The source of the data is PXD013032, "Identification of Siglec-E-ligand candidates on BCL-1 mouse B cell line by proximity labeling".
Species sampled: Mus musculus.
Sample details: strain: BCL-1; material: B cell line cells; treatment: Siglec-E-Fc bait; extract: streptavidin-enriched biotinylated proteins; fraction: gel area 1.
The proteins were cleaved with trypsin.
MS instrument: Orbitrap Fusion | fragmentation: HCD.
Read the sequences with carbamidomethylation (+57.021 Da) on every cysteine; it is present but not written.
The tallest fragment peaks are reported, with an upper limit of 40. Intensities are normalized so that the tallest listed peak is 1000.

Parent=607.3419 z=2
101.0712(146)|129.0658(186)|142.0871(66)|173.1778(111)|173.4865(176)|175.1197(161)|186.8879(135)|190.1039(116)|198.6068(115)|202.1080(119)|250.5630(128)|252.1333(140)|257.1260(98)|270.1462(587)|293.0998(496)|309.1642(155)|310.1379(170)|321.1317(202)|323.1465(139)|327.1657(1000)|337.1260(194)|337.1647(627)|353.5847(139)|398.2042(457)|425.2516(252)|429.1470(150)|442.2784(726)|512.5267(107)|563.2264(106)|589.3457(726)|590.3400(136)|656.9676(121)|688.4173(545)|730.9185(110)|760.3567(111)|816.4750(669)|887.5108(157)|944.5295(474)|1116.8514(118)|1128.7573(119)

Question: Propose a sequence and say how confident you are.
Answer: [+27.9949]-IQGAQVFPGIR (confidence 0.90)

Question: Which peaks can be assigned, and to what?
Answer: 327.1657 = b3, 589.3457 = y5, 442.2784 = y4, 816.4750 = y7, 270.1462 = b2, 688.4173 = y6, 944.5295 = y9, 398.2042 = b4, 425.2516 = y4-NH3, 129.0658 = int(GA), 310.1379 = b3-NH3, 175.1197 = y1, 887.5108 = y8, 101.0712 = imm Q, 252.1333 = b2-H2O, 257.1260 = int(QGA), 142.0871 = b1